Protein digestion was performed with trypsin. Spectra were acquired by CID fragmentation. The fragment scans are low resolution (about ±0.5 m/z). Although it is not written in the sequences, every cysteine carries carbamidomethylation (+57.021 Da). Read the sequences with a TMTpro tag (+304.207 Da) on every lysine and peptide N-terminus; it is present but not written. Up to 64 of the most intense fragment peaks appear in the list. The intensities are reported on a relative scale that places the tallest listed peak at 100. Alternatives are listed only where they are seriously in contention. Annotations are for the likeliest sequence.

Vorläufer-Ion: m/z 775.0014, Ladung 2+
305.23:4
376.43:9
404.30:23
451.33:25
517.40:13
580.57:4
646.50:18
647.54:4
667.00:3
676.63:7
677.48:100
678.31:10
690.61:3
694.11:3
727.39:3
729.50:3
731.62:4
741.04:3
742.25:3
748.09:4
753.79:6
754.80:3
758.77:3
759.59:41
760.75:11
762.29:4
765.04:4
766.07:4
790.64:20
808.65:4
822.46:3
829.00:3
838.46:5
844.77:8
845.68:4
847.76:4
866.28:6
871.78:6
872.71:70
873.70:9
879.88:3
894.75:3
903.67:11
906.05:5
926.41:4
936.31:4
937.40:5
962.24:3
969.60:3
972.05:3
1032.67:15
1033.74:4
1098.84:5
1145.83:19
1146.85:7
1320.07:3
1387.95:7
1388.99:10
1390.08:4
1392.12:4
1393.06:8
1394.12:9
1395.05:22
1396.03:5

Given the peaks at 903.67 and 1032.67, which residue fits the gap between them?
For a gap of 129.00, the match is glutamate (E), with residue mass 129.04.

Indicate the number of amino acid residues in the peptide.
Peptide length = 8 residues.

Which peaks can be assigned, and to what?
- 451.33: y1+
- 580.57: y2+
- 677.48: y3+
- 790.64: y4+
- 903.67: y5+
- 1032.67: y6+
- 1145.83: y7+
- 404.30: b1+
- 517.40: b2+
- 646.50: b3+
- 759.59: b4+
- 872.71: b5+
- 969.60: b6+
- 1098.84: b7+
- 376.43: a1+
- 731.62: a4+
- 766.07: parent-H2O++
- 647.54: b3+ 13C
- 678.31: y3+ 13C
- 760.75: b4+ 13C
- 873.70: b5+ 13C
- 1033.74: y6+ 13C
- 1146.85: y7+ 13C

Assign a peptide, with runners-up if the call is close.
VIELLPEK
Chance of being right: 99%